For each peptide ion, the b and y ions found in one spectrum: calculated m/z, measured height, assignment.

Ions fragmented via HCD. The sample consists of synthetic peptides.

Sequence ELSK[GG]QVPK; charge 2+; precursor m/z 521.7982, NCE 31
147.113 110 y1
243.134 70 b2
244.166 999 y2
343.234 130 y3
357.219 30 y5^2+
400.735 110 y6^2+
457.277 60 y7^2+
471.293 130 y4
700.362 10 b5
713.430 90 y5
799.431 40 b6
800.462 450 y6
913.547 10 y7

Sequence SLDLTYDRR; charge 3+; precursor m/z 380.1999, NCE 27
166.114 160 y2^2+
175.119 70 y1
201.123 220 b2
305.159 30 y4^2+
316.150 20 b3
331.220 120 y2
355.683 80 y5^2+
412.225 420 y6^2+
469.738 999 y7^2+
526.280 90 y8^2+
693.345 60 b6
710.358 10 y5

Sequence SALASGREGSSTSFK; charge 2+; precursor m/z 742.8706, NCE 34
147.113 999 y1
159.076 509 b2
272.160 799 b3
294.181 789 y2
343.198 210 b4
381.213 420 y3
430.230 30 b5
482.261 150 y4
569.293 90 y5
571.775 170 y11^2+
607.294 260 y12^2+
643.352 100 b7
656.325 60 y6
663.836 430 y13^2+
699.355 140 y14^2+
713.346 110 y7
772.395 90 b8
829.416 60 b9
842.389 80 y8
916.448 140 b10
998.490 40 y9
1003.480 190 b11
1055.512 210 y10
1104.528 260 b12
1142.544 549 y11
1191.560 639 b13
1213.581 599 y12
1326.665 130 y13
1338.628 280 b14